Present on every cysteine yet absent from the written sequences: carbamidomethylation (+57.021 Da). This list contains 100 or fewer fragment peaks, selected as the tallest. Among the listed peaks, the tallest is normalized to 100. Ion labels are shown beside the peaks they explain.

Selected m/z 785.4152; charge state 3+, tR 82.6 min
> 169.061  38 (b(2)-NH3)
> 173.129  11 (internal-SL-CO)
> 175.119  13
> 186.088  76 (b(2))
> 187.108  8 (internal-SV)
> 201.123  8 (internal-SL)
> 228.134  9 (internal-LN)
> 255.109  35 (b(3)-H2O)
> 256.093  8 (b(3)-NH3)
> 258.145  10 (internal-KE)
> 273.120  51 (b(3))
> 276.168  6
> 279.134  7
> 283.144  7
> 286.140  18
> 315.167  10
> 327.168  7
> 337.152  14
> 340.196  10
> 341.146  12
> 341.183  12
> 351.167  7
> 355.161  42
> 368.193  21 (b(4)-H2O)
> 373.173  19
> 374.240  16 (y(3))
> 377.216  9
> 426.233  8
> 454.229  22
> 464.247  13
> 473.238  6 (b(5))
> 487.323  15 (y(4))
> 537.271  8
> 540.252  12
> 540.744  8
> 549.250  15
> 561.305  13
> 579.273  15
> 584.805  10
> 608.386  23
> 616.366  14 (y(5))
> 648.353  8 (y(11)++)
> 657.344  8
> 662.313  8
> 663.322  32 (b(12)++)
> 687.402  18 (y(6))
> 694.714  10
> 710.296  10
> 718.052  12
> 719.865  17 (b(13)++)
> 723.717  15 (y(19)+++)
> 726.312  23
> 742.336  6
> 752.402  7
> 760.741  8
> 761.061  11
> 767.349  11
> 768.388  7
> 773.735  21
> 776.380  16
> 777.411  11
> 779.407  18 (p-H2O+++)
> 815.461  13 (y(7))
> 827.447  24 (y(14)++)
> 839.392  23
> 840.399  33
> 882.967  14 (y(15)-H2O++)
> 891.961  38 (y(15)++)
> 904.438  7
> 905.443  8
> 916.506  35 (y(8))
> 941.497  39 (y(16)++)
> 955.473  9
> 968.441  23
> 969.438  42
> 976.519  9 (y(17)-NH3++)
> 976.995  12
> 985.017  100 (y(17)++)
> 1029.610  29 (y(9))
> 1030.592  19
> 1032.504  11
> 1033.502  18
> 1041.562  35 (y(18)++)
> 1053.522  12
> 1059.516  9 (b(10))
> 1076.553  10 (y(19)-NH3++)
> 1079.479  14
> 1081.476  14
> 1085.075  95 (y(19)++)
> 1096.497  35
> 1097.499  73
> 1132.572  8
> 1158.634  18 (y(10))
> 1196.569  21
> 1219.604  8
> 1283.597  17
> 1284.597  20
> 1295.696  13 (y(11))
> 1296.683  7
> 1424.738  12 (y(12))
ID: GQSLSVETKEHELTQAELNLK (prob. 0.99)
Mods: none
Calculated monoisotopic mass: 2353.2125 Da
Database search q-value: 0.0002
Protein: RNA polymerase-associated protein CTR9 (CTR9, P89105)
Protein positions: 108-128
Observed mass: 2353.224 Da
Order taken from the database: G1-Q2, T8-K9, N19-K21

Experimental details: The sample was sourced from Saccharomyces cerevisiae. Sample conditions: treatment: anti-FLAG pull-down (bait Xrn1-FLAG); extract: SDS-PAGE in-gel tryptic digest. The digest was prepared with trypsin. Run on Q Exactive, fragmented with HCD.